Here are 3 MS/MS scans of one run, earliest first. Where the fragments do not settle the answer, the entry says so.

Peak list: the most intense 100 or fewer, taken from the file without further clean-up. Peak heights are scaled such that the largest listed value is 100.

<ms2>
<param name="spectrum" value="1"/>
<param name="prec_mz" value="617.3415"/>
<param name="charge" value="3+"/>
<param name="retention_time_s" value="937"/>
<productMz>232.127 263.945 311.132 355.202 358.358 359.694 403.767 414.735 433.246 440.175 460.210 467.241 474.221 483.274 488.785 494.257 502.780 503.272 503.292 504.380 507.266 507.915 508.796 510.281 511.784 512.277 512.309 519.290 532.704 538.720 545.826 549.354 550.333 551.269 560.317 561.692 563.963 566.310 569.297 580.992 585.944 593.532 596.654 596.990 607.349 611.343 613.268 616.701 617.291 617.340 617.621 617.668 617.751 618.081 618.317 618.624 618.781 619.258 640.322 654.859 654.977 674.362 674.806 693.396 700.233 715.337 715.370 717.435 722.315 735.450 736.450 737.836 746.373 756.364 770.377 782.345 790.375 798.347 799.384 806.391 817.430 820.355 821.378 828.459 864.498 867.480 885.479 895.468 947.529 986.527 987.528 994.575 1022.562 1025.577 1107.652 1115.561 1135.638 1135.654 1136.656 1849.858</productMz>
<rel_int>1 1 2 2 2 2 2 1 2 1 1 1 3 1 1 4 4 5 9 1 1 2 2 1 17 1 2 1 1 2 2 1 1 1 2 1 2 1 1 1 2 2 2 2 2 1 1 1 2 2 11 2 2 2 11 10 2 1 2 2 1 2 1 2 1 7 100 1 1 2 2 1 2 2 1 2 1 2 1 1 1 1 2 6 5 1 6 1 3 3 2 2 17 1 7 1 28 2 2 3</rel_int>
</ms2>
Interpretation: KHGLISVETGLPDSGIAR (confidence 0.90)
Formula: C80H136N24O26
Calculated monoisotopic mass: 1849.0058 Da
Precursor error: -1.7 ppm
Order not fixed by the main ion series: K1-I5, S6-V7, P12-D13, S14-R18
Annotated peaks: y5 503.292 | y7 715.370 | y8 828.459 | y8++ 414.735 | y9 885.479 | y10 986.527 | y11 1115.561 | b5 549.354 | b7 735.450 | b8 864.498 | b9++ 483.274 | b10 1022.562 | b10++ 511.784 | b11 1135.654 | b13++ 674.362 | y9-H2O 867.480 | b7-H2O 717.435 | b9-H2O 947.529 | b10-H2O++ 502.780 | b10-NH3++ 503.272 | a11 1107.652 | prec-H2O+++ 611.343 | prec+++ 617.340 | y10 isotope 987.528 | b11 isotope 1136.656

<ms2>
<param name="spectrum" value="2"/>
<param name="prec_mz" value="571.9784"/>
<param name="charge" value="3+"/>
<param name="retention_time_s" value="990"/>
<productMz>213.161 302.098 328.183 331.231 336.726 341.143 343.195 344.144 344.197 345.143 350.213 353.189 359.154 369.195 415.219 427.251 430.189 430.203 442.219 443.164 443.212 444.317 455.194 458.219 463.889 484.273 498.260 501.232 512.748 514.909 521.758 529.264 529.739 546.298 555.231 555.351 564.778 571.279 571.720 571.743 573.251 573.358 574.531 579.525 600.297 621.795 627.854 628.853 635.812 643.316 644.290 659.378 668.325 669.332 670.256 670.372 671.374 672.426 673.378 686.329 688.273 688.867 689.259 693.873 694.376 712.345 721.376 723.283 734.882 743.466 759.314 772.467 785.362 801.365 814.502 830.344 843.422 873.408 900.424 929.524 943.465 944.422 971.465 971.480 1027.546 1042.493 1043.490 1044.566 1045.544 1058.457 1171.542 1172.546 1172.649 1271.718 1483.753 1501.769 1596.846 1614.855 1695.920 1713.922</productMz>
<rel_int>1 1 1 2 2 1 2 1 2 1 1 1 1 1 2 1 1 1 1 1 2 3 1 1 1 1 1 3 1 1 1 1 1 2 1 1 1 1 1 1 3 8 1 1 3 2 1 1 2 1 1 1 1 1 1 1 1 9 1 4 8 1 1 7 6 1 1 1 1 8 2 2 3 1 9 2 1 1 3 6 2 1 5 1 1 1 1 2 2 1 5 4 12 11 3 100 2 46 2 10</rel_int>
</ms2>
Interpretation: VLDVFPVEQRDQIR (confidence 0.60)
Annotated peaks: y11++ 693.873 | y12 1501.769 | y13 1614.855 | b2 213.161 | b3 328.183 | b4 427.251 | b9 1027.546 | y5-NH3 670.372 | y12-H2O 1483.753 | y13-H2O 1596.846 | prec 1713.922 | internal VFP 344.197 | y5-NH3 isotope 671.374 | y11++ isotope 694.376
Likely also present: VLDDVKDNAAVEIAIK [z=3] - y3 331.231 | b4 443.212 | y4 444.317 | y5 573.358 | y6 672.426 | y7 743.466 | y8 814.502

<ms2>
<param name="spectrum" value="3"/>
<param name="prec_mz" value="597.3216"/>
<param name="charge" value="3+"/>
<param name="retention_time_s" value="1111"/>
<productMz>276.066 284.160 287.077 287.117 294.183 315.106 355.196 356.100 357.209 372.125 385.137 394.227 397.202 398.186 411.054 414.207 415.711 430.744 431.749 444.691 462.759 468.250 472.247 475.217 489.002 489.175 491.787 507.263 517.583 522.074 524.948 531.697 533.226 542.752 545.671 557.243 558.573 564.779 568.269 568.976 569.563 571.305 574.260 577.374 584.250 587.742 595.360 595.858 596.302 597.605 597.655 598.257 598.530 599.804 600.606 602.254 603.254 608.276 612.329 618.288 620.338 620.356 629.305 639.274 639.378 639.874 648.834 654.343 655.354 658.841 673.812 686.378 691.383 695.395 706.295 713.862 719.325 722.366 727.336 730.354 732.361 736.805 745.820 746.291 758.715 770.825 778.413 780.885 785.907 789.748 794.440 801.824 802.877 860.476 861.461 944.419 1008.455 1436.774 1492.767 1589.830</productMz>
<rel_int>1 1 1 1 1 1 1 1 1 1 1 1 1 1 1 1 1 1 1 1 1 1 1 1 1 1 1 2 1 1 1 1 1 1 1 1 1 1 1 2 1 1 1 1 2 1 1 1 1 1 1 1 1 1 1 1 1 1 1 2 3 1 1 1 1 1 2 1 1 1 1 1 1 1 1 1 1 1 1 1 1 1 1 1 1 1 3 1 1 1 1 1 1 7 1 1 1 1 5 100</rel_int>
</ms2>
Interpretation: SLPGC(cam)SSLKPGELAVFK (confidence 0.90)
Formula: C80H132N20O24S
Calculated monoisotopic mass: 1788.9444 Da
Precursor error: -0.8 ppm
Order not fixed by the main ion series: S1-L2, C5-S6, S7-K9, P10-E12, L13-V15, F16-K17
Annotated peaks: y2 294.183 | y5 577.374 | y8 860.476 | y8++ 430.744 | y14 1492.767 | y15 1589.830 | b4 355.196 | b6 602.254 | b6-H2O 584.250 | internal PGC(cam)SS 489.175 | b6 isotope 603.254

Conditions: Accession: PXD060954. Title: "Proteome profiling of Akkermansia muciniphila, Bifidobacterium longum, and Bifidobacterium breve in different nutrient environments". The sample was obtained from Akkermansia muciniphila ATCC BAA-835. Protein digestion was performed with trypsin. Mass spectrometer used: timsTOF Pro.